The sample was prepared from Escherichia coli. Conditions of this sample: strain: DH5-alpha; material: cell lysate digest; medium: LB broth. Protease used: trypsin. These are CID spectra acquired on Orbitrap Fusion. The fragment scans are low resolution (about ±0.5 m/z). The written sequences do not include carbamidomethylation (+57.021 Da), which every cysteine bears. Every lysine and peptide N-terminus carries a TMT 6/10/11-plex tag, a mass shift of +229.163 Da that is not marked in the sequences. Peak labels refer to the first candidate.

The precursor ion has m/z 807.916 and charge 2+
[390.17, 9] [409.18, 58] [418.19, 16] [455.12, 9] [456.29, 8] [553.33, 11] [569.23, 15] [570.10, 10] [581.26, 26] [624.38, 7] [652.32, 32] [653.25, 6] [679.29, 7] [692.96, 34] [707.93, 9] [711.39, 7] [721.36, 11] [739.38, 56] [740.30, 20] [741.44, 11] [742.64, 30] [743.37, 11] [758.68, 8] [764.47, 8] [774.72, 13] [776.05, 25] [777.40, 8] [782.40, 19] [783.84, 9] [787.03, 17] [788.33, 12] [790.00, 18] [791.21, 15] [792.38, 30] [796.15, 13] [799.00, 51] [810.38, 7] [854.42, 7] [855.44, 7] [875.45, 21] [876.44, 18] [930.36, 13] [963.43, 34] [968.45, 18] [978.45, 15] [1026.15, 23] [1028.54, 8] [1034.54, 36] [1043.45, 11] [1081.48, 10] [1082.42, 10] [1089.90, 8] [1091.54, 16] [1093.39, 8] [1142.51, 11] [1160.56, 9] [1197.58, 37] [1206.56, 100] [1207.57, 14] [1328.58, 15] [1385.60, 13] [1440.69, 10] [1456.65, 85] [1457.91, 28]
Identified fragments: 409.18 is y(3) +FSR; 876.44 is y(8); 963.43 is y(9) +S; 1034.54 is y(10) +A; 1197.58 is y(11) +Y; 1328.58 is y(12) +M; 418.19 is b(2) +GM; 581.26 is b(3) +Y; 652.32 is b(4) +A; 739.38 is b(5) +S; 810.38 is b(6) +A; 978.45 is b(8) +PA; 1091.54 is b(9) +L; 1206.56 is b(10) +D; 1440.69 is b(12) +FS; 788.33 is y(7)-17; 721.36 is b(5)-18; 792.38 is b(6)-18; 390.17 is a(2); 553.33 is a(3); 624.38 is a(4); 711.39 is a(5); 782.40 is a(6); 799.00 is parent-18^2; 653.25 is b(4) M+1; 740.30 is b(5) M+1; 1207.57 is b(10) M+1
Likeliest peptide: GMYASAPALDFSR
Confidence in the match: confident
Chemical formula: C69[13C]4H112N17[15N]O21S | Explained intensity: 54% | Cleavages seen: 10 of 12 | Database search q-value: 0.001 | Protein: D-tagatose-1,6-bisphosphate aldolase subunit GatY (gatY, Q8X4R2) | Protein positions: 181-193 | Organism: Escherichia coli